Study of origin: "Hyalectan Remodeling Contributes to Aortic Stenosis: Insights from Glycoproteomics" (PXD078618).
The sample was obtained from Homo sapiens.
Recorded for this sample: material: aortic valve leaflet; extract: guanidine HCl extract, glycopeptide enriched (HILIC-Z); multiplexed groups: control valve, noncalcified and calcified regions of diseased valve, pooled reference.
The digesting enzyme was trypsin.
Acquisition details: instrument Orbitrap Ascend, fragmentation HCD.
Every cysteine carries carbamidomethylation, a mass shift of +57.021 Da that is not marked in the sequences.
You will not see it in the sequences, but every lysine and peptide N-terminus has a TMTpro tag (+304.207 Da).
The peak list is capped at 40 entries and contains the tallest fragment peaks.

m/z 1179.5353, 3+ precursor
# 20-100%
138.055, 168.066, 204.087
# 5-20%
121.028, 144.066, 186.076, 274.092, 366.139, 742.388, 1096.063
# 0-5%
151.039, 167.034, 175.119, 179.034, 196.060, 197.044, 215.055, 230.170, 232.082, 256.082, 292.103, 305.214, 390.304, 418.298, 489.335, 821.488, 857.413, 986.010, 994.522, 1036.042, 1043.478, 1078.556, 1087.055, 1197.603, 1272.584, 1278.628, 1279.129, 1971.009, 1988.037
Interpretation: LAN[Glycan:HexNAc3Hex4NeuAc1]LTQGEDQYYLR
Assignment confidence: 0.90
Chemical formula: C141[13C]7H235N25[15N]2O71
Theoretical neutral mass: 3535.5784 Da
Intensity explained: 89%
Source protein: Clusterin (CLU, P10909)
Location: 372-385
Order not fixed by the main ion series: N3-L4, T5-Q6, G7-E8, Q10-L13
Marked peaks: 175.119 (y_1), 742.388 (y_5), 857.413 (y_6), 1043.478 (y_8), 1272.584 (y_10), 418.298 (b_1), 489.335 (b_2), 390.304 (a_1), 138.055 (oxonium HexNAc fragment), 144.066 (oxonium HexNAc fragment), 168.066 (oxonium HexNAc-2H2O), 186.076 (oxonium HexNAc-H2O), 204.087 (oxonium HexNAc), 274.092 (oxonium NeuAc-H2O), 292.103 (oxonium NeuAc), 366.139 (oxonium HexHexNAc), 994.522 (Y0²⁺), 1096.063 (Y1²⁺), 1197.603 (Y2²⁺), 1278.628 (Y3²⁺), 1988.037 (Y0), 305.214 (tag ion), 1279.129 (Y3²⁺ iso1)